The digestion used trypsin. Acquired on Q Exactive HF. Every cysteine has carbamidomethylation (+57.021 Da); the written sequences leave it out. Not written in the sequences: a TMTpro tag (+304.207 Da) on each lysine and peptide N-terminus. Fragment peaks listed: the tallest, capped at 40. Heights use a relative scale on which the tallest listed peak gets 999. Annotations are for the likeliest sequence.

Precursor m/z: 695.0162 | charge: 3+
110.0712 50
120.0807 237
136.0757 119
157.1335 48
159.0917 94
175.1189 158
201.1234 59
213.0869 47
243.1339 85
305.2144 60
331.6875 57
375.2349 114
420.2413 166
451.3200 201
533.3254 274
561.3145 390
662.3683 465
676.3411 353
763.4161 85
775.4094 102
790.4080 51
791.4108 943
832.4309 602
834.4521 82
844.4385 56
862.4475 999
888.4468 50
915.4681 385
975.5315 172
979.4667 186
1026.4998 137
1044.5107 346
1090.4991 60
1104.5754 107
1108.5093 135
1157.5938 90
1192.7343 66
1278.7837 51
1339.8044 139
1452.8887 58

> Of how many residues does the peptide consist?
It has 15 residues.

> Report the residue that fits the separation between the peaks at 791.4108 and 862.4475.
Taking the difference yields 71.0367, in agreement with alanine (A), residue mass 71.0371.

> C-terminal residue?
Arginine, written R.

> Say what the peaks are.
y1 175.1189
y3 375.2349
y4 561.3145
y5 676.3411
y6 775.4094
y7 832.4309
y8 979.4667
y9 1108.5093
b1 420.2413
b2 533.3254
b3 662.3683
b4 791.4108
b5 862.4475
b6 975.5315
b7 1104.5754
y8-CH4SO 915.4681
y9-CH4SO 1044.5107
y9-H2O 1090.4991
y10-CH4SO 1157.5938
b5-H2O 844.4385
a4 763.4161
a5 834.4521
internal SL 201.1234
internal LE 243.1339
W immonium 159.0917
intact tag 305.2144

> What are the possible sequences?
#1 DLEEALEM[Oxidation]GVDWSLR - 0.99

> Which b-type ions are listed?
b1, b2, b3, b4, b5, b6 and b7.

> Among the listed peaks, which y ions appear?
y1, y3, y4, y5, y6, y7, y8 and y9.

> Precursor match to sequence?
Error in ppm: +0.2 (calculated m/z 695.0161).

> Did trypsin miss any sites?
None present.